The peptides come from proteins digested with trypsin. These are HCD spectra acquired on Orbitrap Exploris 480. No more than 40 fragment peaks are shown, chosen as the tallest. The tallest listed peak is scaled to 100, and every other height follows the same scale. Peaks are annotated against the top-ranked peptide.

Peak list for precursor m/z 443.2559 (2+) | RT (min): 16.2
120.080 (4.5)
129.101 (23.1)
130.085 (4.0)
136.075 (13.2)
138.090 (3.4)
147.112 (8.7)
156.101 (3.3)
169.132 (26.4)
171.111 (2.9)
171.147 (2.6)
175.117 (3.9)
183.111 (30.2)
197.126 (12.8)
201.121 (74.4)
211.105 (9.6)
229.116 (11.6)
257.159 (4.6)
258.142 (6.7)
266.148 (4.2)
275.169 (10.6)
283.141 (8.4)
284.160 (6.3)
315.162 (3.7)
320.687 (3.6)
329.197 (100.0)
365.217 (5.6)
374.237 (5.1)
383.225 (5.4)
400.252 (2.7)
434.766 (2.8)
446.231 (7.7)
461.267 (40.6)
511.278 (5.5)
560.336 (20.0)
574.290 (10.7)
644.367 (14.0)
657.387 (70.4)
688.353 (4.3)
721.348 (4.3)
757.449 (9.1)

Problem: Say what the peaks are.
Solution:
147.112,y1
275.169,y2
374.237,y3
461.267,y4
560.336,y5
657.387,y6
329.197,y6(2+)
229.116,b2
129.101,y1-H2O
130.085,y1-NH3
257.159,y2-H2O
258.142,y2-NH3
320.687,y6-NH3(2+)
211.105,b2-H2O
201.121,a2
169.132,internal VP-CO
197.126,internal VP
266.148,internal PVS-H2O
284.160,internal PVS
315.162,internal SVQ
383.225,internal VPVS

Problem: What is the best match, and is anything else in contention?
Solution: EVPVSVQK, 99%

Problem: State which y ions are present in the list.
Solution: y1, y2, y3, y4, y5 and y6.

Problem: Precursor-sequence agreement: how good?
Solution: The theoretical value, m/z 443.2556, yields a relative error of +0.6 ppm.

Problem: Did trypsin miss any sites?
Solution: Zero missed sites.

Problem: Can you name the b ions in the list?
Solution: b2.